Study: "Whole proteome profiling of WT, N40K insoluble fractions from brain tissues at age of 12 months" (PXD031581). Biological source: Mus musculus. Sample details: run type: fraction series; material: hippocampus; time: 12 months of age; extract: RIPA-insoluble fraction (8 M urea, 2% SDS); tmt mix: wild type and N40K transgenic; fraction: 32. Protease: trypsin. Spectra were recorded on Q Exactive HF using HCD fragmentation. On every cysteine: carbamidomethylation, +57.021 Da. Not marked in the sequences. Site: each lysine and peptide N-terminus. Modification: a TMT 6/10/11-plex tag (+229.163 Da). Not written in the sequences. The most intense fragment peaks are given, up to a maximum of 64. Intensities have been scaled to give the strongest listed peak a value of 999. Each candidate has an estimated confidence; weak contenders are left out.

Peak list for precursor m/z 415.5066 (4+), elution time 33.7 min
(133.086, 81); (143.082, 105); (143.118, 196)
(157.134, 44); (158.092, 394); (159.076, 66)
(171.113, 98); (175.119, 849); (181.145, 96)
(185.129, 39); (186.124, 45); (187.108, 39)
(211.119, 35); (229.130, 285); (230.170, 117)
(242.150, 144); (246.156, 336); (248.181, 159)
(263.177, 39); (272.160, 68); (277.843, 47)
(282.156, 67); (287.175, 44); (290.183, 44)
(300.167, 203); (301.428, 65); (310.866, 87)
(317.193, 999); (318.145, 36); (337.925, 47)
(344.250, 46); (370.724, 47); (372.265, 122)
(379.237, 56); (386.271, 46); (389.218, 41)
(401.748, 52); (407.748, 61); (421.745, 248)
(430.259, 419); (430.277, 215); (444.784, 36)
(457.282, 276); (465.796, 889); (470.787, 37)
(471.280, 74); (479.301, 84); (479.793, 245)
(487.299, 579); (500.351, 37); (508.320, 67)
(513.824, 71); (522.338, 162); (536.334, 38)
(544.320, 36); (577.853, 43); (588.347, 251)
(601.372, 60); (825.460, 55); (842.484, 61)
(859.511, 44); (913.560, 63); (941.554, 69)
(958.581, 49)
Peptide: RRPYGVITGLAAR [0.99]
Modified residues: only the fixed ones
Chemical formula: C71[13C]4H128N23[15N]O18
Share of listed intensity explained: 68%
Bond coverage: 10 of 12
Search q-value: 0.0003
Protein: UAP56-interacting factor (Fyttd1, Q91Z49)
Organism: Mus musculus
Precursor neutral mass: 1657.997 Da
Residues whose order the peaks leave open: R2-Y4
Interpreted peaks: 143.082 int(AA) | 143.118 int(GL-CO) | 157.134 int(LA-CO) | 158.092 y1-NH3 | 159.076 int(TG) | 171.113 int(GL) | 175.119 y1 | 185.129 int(LA) | 229.130 y2-NH3 | 230.170 tag ion | 242.150 int(GLA) | 246.156 y2 | 263.177 b2-NH3^2+ | 272.160 int(ITG) | 287.175 b5^3+ | 300.167 y3-NH3 | 317.193 y3 | 318.145 int(PYG) | 386.271 b1 | 401.748 b4^2+ | 421.745 b5-NH3^2+ | 430.259 b5^2+ | 430.277 y4 | 470.787 b6-H2O^2+ | 471.280 b6-NH3^2+ | 479.793 b6^2+ | 487.299 y5 | 536.334 b7^2+ | 577.853 b8-H2O^2+ | 588.347 y6 | 842.484 b5-NH3 | 859.511 b5 | 941.554 b6-NH3 | 958.581 b6